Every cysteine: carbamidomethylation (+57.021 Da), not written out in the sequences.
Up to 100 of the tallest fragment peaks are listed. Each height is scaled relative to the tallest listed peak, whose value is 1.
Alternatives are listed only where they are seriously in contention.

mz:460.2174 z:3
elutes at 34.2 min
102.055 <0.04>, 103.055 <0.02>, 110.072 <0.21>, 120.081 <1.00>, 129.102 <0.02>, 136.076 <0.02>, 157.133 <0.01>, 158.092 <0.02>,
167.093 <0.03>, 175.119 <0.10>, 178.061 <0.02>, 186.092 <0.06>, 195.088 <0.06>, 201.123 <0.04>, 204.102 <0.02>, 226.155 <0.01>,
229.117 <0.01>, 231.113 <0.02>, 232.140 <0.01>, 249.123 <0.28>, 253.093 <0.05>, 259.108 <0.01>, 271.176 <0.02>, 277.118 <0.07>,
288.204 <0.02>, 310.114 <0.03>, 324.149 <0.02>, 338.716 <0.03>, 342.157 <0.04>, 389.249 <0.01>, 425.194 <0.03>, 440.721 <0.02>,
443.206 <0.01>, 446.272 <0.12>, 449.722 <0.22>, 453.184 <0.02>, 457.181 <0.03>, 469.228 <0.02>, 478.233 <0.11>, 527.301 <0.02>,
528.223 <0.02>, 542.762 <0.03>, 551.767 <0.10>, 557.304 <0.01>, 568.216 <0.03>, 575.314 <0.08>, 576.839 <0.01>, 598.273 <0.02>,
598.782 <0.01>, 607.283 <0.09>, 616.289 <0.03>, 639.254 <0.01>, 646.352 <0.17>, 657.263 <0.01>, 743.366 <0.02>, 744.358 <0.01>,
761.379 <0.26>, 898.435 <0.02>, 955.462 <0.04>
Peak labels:
175.119 → y(1)+
288.204 → y(2)+
389.249 → y(3)+
446.272 → y(4)+
575.314 → y(5)+
646.352 → y(6)+
761.379 → y(7)+
898.435 → y(8)+
449.722 → y(8)++
955.462 → y(9)+
478.233 → y(9)++
551.767 → y(10)++
616.289 → y(11)++
277.118 → b(2)+
158.092 → y(1)-NH3+
271.176 → y(2)-NH3+
557.304 → y(5)-H2O+
743.366 → y(7)-H2O+
744.358 → y(7)-NH3+
440.721 → y(8)-H2O++
469.228 → y(9)-H2O++
542.762 → y(10)-H2O++
607.283 → y(11)-H2O++
259.108 → b(2)-H2O+
249.123 → a(2)+
167.093 → internal-GH-CO
195.088 → internal-GH
253.093 → internal-HD
310.114 → internal-GHD
342.157 → internal-FGH
457.181 → internal-FGHD
102.055 → E immonium
110.072 → H immonium
120.081 → F immonium
Top hit: FEFGHDAEGTLR
Confidence in the match: near certain
Precursor error: -0.7 ppm
Share of listed intensity explained: 87%
Cleavages seen: 11 of 11
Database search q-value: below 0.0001
Source protein: Phosphoribosylaminoimidazole-succinocarboxamide synthase (purC, Q0RB96)
Position in protein: 210-221
Taxon: Frankia alni
Stretches of unproven order: none

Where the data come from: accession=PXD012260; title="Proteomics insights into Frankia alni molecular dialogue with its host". The sample was obtained from Frankia alni ACN14a. The sample: strain: ACN14a. Protease: trypsin. Instrument: Q Exactive.